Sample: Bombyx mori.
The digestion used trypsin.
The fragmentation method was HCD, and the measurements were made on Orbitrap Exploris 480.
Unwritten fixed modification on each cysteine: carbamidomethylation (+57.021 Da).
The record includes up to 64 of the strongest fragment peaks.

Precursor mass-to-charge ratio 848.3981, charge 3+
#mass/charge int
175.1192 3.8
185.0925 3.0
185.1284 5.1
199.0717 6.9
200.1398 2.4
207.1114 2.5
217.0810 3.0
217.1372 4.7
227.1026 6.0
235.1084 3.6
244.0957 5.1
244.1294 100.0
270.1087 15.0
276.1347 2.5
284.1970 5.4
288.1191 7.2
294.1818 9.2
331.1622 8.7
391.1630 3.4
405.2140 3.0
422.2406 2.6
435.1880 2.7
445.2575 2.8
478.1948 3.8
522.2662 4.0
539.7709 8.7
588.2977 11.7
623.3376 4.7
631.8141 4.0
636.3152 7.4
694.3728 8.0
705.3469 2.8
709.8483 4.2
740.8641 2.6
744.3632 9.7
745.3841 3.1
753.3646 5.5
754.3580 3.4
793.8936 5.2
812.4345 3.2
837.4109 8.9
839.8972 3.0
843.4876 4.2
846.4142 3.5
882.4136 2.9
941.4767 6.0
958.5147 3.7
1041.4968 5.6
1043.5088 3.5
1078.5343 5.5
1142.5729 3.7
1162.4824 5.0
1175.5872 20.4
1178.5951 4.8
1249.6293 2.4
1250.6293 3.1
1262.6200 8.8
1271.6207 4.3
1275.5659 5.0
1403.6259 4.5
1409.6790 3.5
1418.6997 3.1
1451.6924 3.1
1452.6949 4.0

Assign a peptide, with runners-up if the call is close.
AIVMAHAPDHVEFSVSFQDMSPQ
Probability correct: 99%

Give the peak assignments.
185.0925 [int. SP], 185.1284 [b2], 207.1114 [int. FS-28], 227.1026 [y2-17], 235.1084 [int. FS], 244.1294 [y2], 276.1347 [int. FQ], 284.1970 [b3], 331.1622 [y3], 391.1630 [int. FQD], 478.1948 [int. SFQD], 623.3376 [b6], 636.3152 [b12^2], 694.3728 [b7], 709.8483 [b13^2], 744.3632 [b14-18^2], 753.3646 [b14^2], 793.8936 [b15-18^2], 837.4109 [b16-18^2], 846.4142 [b16^2], 1041.4968 [b19^2], 1043.5088 [b10], 1142.5729 [b11], 1271.6207 [b12], 1418.6997 [b13]

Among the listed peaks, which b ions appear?
b2, b3, b6, b7, b10, b11, b12, b13, b14, b16 and b19.

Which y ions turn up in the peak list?
y2 and y3.

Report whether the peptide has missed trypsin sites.
No, none.